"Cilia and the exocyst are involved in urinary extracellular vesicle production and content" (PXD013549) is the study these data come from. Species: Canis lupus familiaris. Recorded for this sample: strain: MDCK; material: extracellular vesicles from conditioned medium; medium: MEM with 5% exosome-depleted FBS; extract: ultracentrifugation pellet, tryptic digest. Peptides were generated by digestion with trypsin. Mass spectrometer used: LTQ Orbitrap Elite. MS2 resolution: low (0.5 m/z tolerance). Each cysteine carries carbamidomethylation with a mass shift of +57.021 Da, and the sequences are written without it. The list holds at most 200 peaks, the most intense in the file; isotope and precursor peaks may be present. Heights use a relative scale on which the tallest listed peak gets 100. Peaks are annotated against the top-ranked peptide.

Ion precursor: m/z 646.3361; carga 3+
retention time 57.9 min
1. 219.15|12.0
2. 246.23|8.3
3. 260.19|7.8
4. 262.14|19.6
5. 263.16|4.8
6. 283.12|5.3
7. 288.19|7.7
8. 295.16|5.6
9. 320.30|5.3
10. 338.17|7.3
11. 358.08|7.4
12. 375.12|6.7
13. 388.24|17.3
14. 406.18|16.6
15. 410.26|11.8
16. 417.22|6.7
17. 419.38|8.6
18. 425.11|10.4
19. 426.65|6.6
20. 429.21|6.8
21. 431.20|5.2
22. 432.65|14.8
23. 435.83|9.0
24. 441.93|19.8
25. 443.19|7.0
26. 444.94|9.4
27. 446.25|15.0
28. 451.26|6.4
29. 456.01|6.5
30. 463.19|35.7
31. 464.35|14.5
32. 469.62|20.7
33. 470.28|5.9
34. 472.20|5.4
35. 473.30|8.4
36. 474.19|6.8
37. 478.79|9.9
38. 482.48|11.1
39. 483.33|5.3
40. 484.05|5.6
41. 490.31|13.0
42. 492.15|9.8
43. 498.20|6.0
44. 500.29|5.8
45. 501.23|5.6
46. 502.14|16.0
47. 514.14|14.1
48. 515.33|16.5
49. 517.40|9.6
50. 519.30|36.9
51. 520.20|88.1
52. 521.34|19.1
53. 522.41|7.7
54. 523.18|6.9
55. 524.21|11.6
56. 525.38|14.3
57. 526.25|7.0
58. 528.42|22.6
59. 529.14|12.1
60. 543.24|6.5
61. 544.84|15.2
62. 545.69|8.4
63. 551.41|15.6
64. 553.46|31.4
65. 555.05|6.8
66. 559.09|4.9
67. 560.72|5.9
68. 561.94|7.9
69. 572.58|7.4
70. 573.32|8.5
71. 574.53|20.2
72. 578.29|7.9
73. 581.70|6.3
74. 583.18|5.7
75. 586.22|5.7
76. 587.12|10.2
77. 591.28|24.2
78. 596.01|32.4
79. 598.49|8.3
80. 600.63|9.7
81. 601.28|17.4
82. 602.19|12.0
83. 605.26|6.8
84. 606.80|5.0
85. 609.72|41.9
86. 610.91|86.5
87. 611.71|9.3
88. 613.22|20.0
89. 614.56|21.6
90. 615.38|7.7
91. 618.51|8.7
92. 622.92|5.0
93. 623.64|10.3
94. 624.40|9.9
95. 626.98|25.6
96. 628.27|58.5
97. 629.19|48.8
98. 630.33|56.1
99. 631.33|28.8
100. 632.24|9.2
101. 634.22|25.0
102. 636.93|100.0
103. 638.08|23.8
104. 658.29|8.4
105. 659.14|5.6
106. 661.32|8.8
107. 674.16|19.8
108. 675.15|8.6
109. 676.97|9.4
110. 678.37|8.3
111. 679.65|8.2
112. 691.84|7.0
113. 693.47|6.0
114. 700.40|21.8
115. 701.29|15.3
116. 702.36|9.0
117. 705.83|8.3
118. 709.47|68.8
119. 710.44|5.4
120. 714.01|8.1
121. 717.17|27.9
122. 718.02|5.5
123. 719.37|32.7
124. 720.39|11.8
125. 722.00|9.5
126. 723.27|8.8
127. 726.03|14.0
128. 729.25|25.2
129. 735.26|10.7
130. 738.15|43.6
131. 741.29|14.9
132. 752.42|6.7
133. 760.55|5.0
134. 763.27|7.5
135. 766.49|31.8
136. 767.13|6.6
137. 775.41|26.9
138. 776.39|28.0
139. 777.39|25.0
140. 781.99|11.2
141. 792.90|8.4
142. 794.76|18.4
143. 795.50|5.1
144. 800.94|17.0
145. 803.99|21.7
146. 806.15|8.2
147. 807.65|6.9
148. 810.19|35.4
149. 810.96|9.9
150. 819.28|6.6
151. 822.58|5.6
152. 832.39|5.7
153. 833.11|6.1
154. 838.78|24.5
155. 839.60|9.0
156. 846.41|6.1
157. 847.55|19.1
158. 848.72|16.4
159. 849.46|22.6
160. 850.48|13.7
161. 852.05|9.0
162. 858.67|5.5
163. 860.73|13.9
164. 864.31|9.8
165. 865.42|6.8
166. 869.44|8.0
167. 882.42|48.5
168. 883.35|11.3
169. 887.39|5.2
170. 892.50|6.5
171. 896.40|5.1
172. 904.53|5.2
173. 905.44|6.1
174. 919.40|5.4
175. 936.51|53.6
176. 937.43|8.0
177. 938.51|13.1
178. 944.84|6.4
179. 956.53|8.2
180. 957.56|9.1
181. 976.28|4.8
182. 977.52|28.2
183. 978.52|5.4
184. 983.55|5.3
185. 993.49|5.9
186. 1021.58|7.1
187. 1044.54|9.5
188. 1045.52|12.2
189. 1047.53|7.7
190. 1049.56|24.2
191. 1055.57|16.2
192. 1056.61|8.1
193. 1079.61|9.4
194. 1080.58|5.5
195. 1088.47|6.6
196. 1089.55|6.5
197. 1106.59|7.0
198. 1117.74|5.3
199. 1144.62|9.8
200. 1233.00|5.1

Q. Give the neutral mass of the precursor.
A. Using (m/z − 1.00728) × 3, the mass is 1935.986 Da.

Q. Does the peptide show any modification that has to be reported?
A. No, nothing to report.

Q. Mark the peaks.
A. 262.14 [y_2], 406.18 [y_4], 463.19 [y_5], 520.20 [y_6], 591.28 [y_7], 719.37 [y_9], 882.42 [y_10], 441.93 [y_10++], 792.90 [y_18++], 553.46 [b_5], 869.44 [b_9], 956.53 [b_10], 478.79 [b_10++], 1055.57 [b_11], 528.42 [b_11++], 609.72 [b_12++], 674.16 [b_14++], 709.47 [b_15++], 738.15 [b_16++], 766.49 [b_17++], 810.19 [b_18++], 519.30 [b_11-H2O++], 464.35 [y_5 iso1], 521.34 [y_6 iso1], 720.39 [y_9 iso1], 883.35 [y_10 iso1], 1056.61 [b_11 iso1]

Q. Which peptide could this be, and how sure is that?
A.
1. VRPISSSAASVYAGAGGSGSR, confident, 99%

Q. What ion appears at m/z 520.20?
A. The peak at m/z 520.20 is the ion y_6, which here means the last 6 residues (GGSGSR), charge 1+.

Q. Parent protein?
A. IF rod domain-containing protein (A0A8C0TP15), residues 26 to 46; it is shared, with other genes numbering 1.

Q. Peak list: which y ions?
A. y2, y4, y5, y6, y7, y9, y10 and y18.